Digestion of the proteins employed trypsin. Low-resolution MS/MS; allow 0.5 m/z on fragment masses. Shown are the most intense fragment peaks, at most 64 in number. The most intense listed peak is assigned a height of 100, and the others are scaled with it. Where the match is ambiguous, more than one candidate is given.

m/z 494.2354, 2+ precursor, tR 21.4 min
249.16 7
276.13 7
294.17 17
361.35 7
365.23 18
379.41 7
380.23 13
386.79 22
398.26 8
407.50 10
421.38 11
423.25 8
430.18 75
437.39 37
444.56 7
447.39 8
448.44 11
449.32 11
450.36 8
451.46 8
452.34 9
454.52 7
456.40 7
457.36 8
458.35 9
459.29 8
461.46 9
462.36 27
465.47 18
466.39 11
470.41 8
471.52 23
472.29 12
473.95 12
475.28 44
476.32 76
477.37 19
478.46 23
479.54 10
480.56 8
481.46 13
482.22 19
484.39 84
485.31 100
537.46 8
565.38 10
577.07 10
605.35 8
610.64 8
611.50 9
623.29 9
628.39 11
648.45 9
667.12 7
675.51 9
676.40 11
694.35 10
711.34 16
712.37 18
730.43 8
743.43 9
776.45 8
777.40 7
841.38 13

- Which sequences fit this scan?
  1. GAM[+15.9949]M[+15.9949]SIAFK (high)

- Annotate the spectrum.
  276.13 (b3) | 294.17 (y2) | 365.23 (y3) | 423.25 (b4) | 430.18 (y7²⁺) | 478.46 (y4) | 479.54 (y4 M+1) | 482.22 (a5) | 485.31 (prec-H2O²⁺) | 565.38 (y5) | 605.35 (b6-H2O) | 623.29 (b6) | 694.35 (b7) | 712.37 (y6) | 841.38 (b8)

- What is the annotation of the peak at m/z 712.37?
  m/z 712.37 is due to y6, that is, the last 6 residues (MSIAFK), charge 1+.